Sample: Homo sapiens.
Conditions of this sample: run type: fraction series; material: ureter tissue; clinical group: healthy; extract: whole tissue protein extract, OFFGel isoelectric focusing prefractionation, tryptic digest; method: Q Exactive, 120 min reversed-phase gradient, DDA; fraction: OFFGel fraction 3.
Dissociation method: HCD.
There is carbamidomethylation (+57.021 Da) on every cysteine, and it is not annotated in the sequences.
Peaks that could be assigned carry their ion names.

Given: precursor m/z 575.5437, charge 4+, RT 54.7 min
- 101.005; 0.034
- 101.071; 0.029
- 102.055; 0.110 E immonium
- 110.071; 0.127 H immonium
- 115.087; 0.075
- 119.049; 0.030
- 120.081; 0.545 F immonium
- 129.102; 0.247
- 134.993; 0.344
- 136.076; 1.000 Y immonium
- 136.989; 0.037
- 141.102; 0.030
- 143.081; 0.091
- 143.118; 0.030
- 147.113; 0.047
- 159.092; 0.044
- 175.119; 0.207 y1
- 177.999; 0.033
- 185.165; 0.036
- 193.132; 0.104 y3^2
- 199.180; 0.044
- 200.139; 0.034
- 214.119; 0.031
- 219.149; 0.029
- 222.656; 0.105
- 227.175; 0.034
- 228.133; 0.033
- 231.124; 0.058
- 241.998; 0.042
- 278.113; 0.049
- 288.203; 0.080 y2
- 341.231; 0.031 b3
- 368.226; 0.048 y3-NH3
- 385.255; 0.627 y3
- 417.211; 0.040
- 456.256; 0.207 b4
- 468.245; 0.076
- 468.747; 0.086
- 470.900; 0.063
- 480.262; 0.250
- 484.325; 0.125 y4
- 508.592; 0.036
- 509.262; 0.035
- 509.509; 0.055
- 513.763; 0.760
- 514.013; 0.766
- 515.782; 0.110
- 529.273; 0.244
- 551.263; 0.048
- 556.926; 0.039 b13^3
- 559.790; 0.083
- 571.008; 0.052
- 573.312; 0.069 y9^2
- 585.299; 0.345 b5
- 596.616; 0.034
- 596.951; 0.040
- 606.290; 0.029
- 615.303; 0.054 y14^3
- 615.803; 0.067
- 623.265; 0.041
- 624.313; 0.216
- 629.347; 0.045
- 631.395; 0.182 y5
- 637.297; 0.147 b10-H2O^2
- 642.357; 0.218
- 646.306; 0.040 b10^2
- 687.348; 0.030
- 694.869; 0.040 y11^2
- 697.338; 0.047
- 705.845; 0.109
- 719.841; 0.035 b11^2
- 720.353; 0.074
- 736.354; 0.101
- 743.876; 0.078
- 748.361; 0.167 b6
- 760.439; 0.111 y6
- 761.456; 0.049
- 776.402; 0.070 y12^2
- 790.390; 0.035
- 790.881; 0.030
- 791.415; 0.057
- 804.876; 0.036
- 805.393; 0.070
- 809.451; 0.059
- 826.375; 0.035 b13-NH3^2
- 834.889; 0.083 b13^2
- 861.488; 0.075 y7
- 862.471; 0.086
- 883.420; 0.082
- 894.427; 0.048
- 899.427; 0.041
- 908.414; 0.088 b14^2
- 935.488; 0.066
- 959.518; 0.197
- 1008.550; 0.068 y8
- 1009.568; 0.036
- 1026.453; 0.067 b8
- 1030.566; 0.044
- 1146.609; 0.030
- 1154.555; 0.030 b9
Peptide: RALDEYYDKHFTEFVPLR - almost certain
Chemical formula: C107H155N27O30
Theoretical neutral mass: 2298.1433 Da
Error: +1.0 ppm
Explained intensity: 44%
Bond coverage: 15 of 17
Precursor neutral mass: 2298.146 Da